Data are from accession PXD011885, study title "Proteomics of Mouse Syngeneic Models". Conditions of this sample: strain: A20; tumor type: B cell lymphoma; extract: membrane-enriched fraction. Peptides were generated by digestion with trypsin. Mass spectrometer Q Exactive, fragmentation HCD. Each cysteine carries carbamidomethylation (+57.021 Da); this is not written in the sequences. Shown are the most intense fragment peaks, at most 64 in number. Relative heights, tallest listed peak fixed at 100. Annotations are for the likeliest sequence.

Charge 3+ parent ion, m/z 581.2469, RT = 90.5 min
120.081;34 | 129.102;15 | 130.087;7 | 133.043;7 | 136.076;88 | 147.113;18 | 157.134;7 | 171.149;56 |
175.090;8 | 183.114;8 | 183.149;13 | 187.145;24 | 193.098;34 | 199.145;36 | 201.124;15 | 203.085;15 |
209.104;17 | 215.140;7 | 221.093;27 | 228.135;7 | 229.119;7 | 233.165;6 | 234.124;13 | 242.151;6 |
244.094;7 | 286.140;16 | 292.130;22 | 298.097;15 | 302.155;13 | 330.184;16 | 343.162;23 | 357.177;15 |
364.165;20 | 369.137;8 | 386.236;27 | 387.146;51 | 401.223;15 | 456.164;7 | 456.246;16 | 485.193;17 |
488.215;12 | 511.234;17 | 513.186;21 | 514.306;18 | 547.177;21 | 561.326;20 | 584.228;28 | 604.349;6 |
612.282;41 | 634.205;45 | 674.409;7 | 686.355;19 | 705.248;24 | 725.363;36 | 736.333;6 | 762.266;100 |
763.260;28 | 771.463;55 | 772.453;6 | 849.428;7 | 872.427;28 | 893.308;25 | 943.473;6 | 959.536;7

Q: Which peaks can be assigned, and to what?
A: 133.043 Imm-C(cam), 136.076 Imm-Y, 171.149 a2, 199.145 b2, 242.151 int(ALG), 286.140 int(LGD), 302.155 int(VMA), 330.184 b3, 357.177 int(ALGD), 369.137 y3-H2O, 387.146 y3, 401.223 b4, 456.164 int(ASCH), 514.306 b5, 547.177 y4, 634.205 y5, 686.355 b7, 705.248 y6, 762.266 y7, 849.428 b8, 893.308 y8

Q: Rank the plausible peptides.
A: VVMALGDYMGASCHAC, probability 99%

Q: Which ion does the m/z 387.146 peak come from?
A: That peak, m/z 387.146, is y3: the last 3 residues (HAC), charge 1+.

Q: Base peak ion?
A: m/z 762.266 corresponds to y7, i.e. the last 7 residues (GASCHAC), charge 1+.

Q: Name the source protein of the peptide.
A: Eukaryotic initiation factor 4A-I (Eif4a1, P60843), residues 119 to 134.